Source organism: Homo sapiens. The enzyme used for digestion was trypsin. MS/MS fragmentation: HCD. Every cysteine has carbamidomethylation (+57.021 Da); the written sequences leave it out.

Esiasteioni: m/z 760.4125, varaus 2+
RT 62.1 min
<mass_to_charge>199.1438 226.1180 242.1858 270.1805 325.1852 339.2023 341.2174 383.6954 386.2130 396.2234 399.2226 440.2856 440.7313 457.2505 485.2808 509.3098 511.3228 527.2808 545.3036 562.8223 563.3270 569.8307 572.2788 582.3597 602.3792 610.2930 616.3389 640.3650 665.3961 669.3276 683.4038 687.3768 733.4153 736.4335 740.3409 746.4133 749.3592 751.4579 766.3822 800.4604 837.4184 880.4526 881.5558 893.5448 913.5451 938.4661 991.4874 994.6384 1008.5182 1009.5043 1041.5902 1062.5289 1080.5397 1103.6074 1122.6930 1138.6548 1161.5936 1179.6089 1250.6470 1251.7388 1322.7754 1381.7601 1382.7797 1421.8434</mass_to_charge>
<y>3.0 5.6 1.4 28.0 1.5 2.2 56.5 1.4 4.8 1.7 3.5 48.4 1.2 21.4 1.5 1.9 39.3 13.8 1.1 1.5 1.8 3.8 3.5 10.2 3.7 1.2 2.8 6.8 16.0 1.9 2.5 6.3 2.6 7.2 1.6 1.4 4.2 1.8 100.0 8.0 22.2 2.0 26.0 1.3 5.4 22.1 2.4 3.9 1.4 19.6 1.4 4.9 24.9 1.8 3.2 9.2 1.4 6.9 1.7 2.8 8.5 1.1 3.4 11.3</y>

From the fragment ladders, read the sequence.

Converting the precursor at m/z 760.4125 (2+) to neutral mass gives 1518.810 Da.

y ions in order from the C-terminus, measured from water plus a proton (19.018):
y? 386.2130: +367.1952 = an open gap
y? 457.2505: +71.0375 = A
y? 572.2788: +115.0283 = D
y? 669.3276: +97.0488 = P
y? 766.3822: +97.0546 = P
y? 837.4184: +71.0362 = A
y? 938.4661: +101.0477 = T
y? 1009.5043: +71.0382 = A
y? 1080.5397: +71.0354 = A
y? 1179.6089: +99.0692 = V
y? 1250.6470: +71.0381 = A
Step from the last y ion to MH+: 269.17 = a gap that fits L/I + R (order open)

Starting from a proton (1.007), the b series reads from the N-terminus:
b2 270.1805: +269.1732 = a gap that fits L/I + R (order open)
b3 341.2174: +71.0369 = A
b4 440.2856: +99.0682 = V
b5 511.3228: +71.0372 = A
b6 582.3597: +71.0369 = A
b7 683.4038: +101.0441 = T

Reading, N- to C-terminus: (269.1732 Da)AVAATAPPDA(367.1952 Da) (unresolved stretches are given as masses).

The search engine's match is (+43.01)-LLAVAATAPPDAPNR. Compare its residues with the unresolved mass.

269.1732 Da is (+43.01)-LL, whose residues add up to 269.174.
367.1952 Da is PNR, whose residues add up to 367.197.
Calculated mass 1518.815 Da; observed 1518.810 Da.

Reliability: 99%
Annotation: 242.1858: a2, 270.1805: b2, 341.2174: b3, 383.6954: y7^2, 386.2130: y3, 440.2856: b4, 457.2505: y4, 511.3228: b5, 572.2788: y5, 582.3597: b6, 665.3961: b7-H2O, 669.3276: y6, 683.4038: b7, 736.4335: b8-H2O, 749.3592: y7-NH3, 766.3822: y7, 837.4184: y8, 938.4661: y9, 991.4874: y10-H2O, 1009.5043: y10, 1062.5289: y11-H2O, 1080.5397: y11, 1161.5936: y12-H2O, 1179.6089: y12, 1250.6470: y13